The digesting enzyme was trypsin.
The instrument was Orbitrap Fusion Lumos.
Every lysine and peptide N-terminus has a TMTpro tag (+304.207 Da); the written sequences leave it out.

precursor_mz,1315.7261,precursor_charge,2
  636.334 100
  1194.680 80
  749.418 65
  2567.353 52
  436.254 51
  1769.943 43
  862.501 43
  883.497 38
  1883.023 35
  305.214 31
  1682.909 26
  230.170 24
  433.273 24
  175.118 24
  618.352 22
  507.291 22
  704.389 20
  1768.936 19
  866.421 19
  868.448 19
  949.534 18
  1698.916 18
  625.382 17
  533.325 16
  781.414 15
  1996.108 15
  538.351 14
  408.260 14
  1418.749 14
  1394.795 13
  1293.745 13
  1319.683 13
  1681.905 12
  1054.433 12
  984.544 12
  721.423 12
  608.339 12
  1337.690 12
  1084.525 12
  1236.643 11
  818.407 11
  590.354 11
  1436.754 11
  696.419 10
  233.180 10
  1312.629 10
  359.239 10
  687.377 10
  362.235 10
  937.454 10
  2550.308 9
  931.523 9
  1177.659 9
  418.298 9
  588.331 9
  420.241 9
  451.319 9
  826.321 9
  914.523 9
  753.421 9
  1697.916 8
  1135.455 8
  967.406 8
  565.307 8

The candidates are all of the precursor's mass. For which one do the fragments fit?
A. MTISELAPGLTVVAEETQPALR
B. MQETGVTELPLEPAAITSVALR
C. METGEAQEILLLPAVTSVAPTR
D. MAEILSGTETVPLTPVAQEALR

Option D. Matched b and y ion counts: 3 for A, 3 for B, 3 for C and 19 for D.

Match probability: 0.99
Identified fragments: 175.118 (y1), 359.239 (y3), 687.377 (y6), 883.497 (y8), 984.544 (y9), 1194.680 (y11), 1293.745 (y12), 1394.795 (y13), 1681.905 (y16), 1768.936 (y17), 436.254 (b1), 507.291 (b2), 636.334 (b3), 749.418 (b4), 862.501 (b5), 949.534 (b6), 1236.643 (b9), 1337.690 (b10), 1436.754 (b11), 1177.659 (y11-NH3), 753.421 (y14-H2O^2), 931.523 (b6-H2O), 1319.683 (b10-H2O), 1418.749 (b11-H2O), 408.260 (a1), 608.339 (a3), 721.423 (a4), 305.214 (intact tag)